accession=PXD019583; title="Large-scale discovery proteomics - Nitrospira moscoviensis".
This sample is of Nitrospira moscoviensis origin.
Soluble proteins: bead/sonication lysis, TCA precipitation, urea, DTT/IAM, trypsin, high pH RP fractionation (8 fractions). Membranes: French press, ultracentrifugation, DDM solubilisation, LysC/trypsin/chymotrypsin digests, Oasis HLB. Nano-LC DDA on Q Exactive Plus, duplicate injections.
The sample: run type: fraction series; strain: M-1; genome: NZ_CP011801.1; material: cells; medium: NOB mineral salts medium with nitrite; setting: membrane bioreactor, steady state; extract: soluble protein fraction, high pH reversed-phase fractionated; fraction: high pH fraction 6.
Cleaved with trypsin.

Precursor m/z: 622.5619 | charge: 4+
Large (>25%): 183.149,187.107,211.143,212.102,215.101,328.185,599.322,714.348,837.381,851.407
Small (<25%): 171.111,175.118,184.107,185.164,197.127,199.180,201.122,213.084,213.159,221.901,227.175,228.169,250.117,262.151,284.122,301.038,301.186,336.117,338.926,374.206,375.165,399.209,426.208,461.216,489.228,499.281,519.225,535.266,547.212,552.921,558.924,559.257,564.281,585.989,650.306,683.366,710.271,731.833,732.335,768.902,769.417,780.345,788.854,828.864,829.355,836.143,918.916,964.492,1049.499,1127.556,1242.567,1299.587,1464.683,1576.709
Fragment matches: 175.118 = y1 +R, 262.151 = y2 +S, 399.209 = y3 +H, 599.322 = y5 +TV, 714.348 = y6 +D, 851.407 = y7 +H, 426.208 = y7 2+, 964.492 = y8 +I, 1127.556 = y9 +Y, 564.281 = y9 2+, 1242.567 = y10 +D, 1299.587 = y11 +G, 650.306 = y11 2+, 731.833 = y12 2+ +Y, 1576.709 = y13 +N, 788.854 = y13 2+, 837.381 = y14 2+ +P, 918.916 = y15 2+ +Y, 215.101 = b2 +DV, 328.185 = b3 +L, 780.345 = y13-NH3 2+, 828.864 = y14-NH3 2+, 187.107 = a2, 183.149 = int. LP-CO, 184.107 = int. PN-CO, 185.164 = int. VL-CO, 199.180 = int. LL-CO, 201.122 = int. TV, 211.143 = int. LP, 212.102 = int. PN, 213.159 = int. VL, 227.175 = int. LL, 336.117 = int. YGD, 374.206 = int. PLY, 375.165 = int. YPN, 547.212 = int. PNYGD, 710.271 = int. PNYGDY
Likeliest peptide: DVLLPLYPNYGDYIHDTVHSR 99%
Monoisotopic mass: 2486.2230 Da; Precursor error: -1.8 ppm; Explained intensity: 81%; Bond coverage: 16 of 20; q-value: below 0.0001; Protein's organism: Nitrospira moscoviensis